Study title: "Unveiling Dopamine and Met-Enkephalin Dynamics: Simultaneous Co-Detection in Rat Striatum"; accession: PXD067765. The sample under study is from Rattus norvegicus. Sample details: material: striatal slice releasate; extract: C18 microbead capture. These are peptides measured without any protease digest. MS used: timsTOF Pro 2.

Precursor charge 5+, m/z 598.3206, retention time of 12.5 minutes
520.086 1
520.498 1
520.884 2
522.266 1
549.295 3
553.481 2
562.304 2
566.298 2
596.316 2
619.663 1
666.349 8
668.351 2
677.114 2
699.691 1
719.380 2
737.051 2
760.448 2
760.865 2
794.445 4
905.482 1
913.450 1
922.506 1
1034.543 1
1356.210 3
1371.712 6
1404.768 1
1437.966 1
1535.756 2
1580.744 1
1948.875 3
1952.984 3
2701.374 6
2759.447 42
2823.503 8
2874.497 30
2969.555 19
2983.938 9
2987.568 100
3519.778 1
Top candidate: LDGPKELSRREREEIEKQKAKERY
How sure: 90%
Precursor mass error: -9.4 ppm
Bonds covered: 6 of 23
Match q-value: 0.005
Protein: 28 kDa heat- and acid-stable phosphoprotein (Pdap1, Q62785)
Protein positions: 101-124
Organism: Rattus norvegicus
Precursor neutral mass: 2986.567 Da
Fragment ions:
mz,ion
666.349,y5
794.445,y6 +K
922.506,y7 +Q
2759.447,y22
2874.497,y23 +D
719.380,b12++
905.482,y7-NH3
1404.768,y11-NH3
1371.712,y22-NH3++
2987.568,parent